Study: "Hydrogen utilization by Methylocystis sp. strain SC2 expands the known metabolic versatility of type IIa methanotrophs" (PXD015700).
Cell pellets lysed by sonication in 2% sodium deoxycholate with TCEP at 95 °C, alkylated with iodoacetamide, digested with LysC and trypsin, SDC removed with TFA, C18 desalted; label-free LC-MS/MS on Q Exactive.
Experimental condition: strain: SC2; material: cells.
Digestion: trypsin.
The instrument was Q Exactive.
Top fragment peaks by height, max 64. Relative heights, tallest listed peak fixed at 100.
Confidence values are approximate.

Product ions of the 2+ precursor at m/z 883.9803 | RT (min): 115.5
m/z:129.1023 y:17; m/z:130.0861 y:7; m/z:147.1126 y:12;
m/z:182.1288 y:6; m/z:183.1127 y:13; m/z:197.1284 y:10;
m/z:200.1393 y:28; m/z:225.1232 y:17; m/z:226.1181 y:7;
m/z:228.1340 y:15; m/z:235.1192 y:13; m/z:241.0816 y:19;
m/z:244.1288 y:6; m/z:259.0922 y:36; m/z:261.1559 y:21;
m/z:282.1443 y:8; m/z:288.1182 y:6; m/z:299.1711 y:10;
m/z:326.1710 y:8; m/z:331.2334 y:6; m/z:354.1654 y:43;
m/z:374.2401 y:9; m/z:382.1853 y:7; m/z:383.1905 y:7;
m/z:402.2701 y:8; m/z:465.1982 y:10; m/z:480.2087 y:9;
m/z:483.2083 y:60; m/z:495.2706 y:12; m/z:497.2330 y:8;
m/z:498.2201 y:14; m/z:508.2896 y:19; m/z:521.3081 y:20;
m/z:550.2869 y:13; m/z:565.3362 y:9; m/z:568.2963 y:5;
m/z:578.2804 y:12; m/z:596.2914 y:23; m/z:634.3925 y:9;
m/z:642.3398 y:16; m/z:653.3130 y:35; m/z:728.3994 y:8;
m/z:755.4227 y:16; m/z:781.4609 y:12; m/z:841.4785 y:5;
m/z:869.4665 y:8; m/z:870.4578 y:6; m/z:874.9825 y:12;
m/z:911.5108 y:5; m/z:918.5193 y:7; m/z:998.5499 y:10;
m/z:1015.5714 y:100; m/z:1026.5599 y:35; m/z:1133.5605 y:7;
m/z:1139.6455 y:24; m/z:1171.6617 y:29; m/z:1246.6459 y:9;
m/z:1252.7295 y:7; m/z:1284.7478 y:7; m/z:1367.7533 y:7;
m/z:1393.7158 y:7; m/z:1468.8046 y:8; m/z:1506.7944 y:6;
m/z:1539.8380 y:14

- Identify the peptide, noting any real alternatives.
  (pyro)-QLEELGVPHFIFLNK
Confidence: 0.99

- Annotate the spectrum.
  * 147.11 = y1
* 261.16 = y2
* 374.24 = y3
* 521.31 = y4
* 634.39 = y5
* 781.46 = y6
* 918.52 = y7
* 1015.57 = y8
* 508.29 = y8^2
* 1171.66 = y10
* 1284.75 = y11
* 225.12 = b2
* 354.17 = b3
* 483.21 = b4
* 596.29 = b5
* 653.31 = b6
* 1133.56 = b10
* 1246.65 = b11
* 1393.72 = b12
* 1506.79 = b13
* 129.10 = y1-H2O
* 130.09 = y1-NH3
* 244.13 = y2-NH3
* 998.55 = y8-NH3
* 465.20 = b4-H2O
* 578.28 = b5-H2O
* 197.13 = a2
* 326.17 = a3
* 568.30 = a5
* 235.12 = int(PH)
* 241.08 = int(EE-H2O)
* 259.09 = int(EE)
* 382.19 = int(PHF)
* 495.27 = int(PHFI)
* 642.34 = int(PHFIF)
* 755.42 = int(PHFIFL)
Looks chimeric with: QVATDILGQLYYAALK [z=2] - b2 228.13, b3 299.17, y3 331.23, y4 402.27, y5 565.34, y6 728.40, y7 841.48, y9 1026.56, y10 1139.65, y11 1252.73, y12 1367.75, y13 1468.80, y14 1539.84